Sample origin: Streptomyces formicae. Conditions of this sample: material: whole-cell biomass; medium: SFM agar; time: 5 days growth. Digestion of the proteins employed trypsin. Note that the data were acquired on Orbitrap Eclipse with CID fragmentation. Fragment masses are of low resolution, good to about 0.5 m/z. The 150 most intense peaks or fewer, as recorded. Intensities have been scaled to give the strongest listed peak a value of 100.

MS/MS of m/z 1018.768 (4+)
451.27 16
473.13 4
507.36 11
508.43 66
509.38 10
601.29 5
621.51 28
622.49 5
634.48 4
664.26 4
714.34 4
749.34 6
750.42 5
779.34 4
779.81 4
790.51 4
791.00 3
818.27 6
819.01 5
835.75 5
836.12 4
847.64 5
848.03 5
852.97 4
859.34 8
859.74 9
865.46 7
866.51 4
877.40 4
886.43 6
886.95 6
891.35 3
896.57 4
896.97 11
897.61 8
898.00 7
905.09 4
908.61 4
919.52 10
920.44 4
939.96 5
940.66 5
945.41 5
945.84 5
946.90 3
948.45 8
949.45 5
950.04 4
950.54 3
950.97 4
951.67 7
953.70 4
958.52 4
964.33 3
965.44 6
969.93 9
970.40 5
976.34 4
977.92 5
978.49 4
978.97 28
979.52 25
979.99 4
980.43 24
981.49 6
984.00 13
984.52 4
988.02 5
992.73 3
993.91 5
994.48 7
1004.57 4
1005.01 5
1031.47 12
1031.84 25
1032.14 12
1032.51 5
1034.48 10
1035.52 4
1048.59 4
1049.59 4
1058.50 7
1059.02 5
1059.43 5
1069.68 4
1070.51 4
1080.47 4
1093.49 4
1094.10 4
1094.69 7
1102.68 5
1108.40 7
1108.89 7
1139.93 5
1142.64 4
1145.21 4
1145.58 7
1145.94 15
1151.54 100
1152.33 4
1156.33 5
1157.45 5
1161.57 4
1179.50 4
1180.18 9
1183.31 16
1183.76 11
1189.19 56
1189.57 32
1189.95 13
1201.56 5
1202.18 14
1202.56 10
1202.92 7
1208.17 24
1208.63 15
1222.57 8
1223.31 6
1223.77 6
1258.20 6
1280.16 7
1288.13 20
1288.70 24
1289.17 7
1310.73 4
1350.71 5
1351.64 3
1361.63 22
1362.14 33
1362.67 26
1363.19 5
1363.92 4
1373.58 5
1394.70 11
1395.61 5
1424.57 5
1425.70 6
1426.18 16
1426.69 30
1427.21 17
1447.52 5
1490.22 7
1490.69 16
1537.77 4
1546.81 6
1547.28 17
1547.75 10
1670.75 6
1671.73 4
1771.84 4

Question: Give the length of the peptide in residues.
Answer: Residues: 29.

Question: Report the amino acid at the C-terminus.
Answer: It is lysine (K).

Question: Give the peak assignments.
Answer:
451.27 y1
508.43 y2
509.38 y2 isotope
621.51 y3
622.49 y3 isotope
634.48 b3
865.46 y5
866.51 y5 isotope
919.52 b6
920.44 b6 isotope
969.93 b16-H2O++
978.97 b16++
1034.48 b7
1035.52 b7 isotope
1151.54 y15++
1222.57 b9
1288.13 b19++
1350.71 y9
1351.64 y9 isotope
1362.14 b20++
1394.70 b11
1395.61 b11 isotope
1426.69 b21++
1490.69 b22++
1670.75 b13
1671.73 b13 isotope
1771.84 b14

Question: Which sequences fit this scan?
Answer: (+304.21)-DTIDGLDGMGDYLTNAADK(+304.21)FEQIDDELGK(+304.21)
Reliability: very strong, 99%

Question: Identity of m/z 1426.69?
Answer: Assignment for m/z 1426.69: b21++, i.e. the first 21 residues (DTIDGLDGMGDYLTNAADKFE), charge 2+.

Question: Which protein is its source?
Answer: ESAT-6-like protein (KY5_4649, A0A291QDU2), residues 67 to 95.

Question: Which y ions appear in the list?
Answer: y1, y2, y3, y5, y9 and y15.